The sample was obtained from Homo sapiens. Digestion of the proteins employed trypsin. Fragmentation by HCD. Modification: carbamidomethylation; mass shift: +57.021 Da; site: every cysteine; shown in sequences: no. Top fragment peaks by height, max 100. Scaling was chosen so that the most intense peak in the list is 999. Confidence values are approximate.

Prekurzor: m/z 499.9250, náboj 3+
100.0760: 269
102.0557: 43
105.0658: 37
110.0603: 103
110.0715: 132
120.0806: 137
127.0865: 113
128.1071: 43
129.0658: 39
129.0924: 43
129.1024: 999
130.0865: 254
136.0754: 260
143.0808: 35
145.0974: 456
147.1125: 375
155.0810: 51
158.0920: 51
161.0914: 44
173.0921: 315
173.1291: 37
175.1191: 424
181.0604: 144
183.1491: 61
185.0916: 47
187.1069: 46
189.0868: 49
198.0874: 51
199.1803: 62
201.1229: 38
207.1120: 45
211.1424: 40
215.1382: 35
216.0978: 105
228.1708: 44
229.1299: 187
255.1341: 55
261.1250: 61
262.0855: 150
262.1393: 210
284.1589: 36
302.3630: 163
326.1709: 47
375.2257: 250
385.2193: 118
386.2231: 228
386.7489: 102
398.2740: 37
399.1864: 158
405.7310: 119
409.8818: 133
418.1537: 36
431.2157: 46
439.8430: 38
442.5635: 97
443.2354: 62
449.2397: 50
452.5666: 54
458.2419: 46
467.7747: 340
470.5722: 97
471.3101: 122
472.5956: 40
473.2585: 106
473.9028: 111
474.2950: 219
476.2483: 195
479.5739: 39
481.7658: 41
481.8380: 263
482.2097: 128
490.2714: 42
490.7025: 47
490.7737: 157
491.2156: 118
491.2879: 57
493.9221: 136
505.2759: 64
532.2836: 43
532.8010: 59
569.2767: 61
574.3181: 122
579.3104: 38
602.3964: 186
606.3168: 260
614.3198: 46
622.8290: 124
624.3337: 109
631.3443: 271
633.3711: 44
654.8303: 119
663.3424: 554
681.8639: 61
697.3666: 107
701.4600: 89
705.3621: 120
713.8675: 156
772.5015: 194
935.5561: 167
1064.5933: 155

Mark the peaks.
147.1125 is y1+ +K, 262.1393 is y2+ +D, 375.2257 is y3+ +I, 474.2950 is y4+ +V, 602.3964 is y5+ +K, 701.4600 is y6+ +V, 772.5015 is y7+ +A, 386.7489 is y7++, 935.5561 is y8+ +Y, 1064.5933 is y9+ +E, 532.8010 is y9++, 606.3168 is y10++ +M(ox), 663.3424 is y11++ +N, 442.5635 is y11+++, 713.8675 is y12++ +T, 476.2483 is y12+++, 173.0921 is b2+ +AT, 129.1024 is y1-H2O+, 130.0865 is y1-NH3+, 574.3181 is y10-CH4SO++, 631.3443 is y11-CH4SO++, 654.8303 is y11-NH3++, 681.8639 is y12-CH4SO++, 705.3621 is y12-NH3++, 155.0810 is b2-H2O+, 145.0974 is a2+, 493.9221 is prec-H2O+++, 398.2740 is AVKV internal, 102.0557 is immonium E, 136.0754 is immonium Y

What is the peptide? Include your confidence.
ATNM(ox)EYAVKVIDK
Certainty: very high